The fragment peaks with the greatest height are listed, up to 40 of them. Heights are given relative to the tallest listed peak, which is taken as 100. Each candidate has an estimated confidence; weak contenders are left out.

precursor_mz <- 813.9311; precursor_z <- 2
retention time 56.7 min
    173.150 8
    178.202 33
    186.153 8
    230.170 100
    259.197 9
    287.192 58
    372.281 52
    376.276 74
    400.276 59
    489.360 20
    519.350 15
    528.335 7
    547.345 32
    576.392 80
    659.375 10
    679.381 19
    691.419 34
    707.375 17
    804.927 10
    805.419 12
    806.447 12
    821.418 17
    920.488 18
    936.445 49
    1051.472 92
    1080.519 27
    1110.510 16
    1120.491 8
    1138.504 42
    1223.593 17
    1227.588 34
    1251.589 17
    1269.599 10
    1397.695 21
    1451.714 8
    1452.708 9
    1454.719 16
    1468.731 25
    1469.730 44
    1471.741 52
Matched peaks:
376.28  y1 +K[+229.1629]
489.36  y2 +I
576.39  y3 +S
691.42  y4 +D
806.45  y5 +D
920.49  y6 +N
1080.52  y7 +C[+57.0215]
1227.59  y8 +F
287.19  b1 +[+229.1629]-G
400.28  b2 +I
547.35  b3 +F
707.38  b4 +C[+57.0215]
821.42  b5 +N
936.45  b6 +D
1051.47  b7 +D
1138.50  b8 +S
1251.59  b9 +I
1120.49  b8-H2O
259.20  a1
372.28  a2
519.35  a3
679.38  a4
1110.51  a8
1223.59  a9
804.93  parent-H2O++
805.42  parent-NH3++
230.17  intact tag
Rank 1: [+229.1629]-GIFC[+57.0215]NDDSIK[+229.1629] - confident
Molecular formula: C65[13C]8H117N15[15N]2O22S
Explained intensity: 79%
Cleavages seen: 9 of 9
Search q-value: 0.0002
From protein: Phospholipid phosphatase 1 (Plpp1, Q61469)
Location: 37-46
Species: Mus musculus
Residues whose order the peaks leave open: none

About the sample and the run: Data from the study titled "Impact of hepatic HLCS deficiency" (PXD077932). The biological material was derived from Mus musculus. Sample conditions: run type: fraction series; material: liver; genotype: Hlcs floxed; time: 24 h fasted; tmt mix: eGFP-injected control and iCre-injected Hlcs liver knockout; fraction: 6. Digestion was done with trypsin. Spectra from Orbitrap Fusion Lumos, fragmentation method HCD.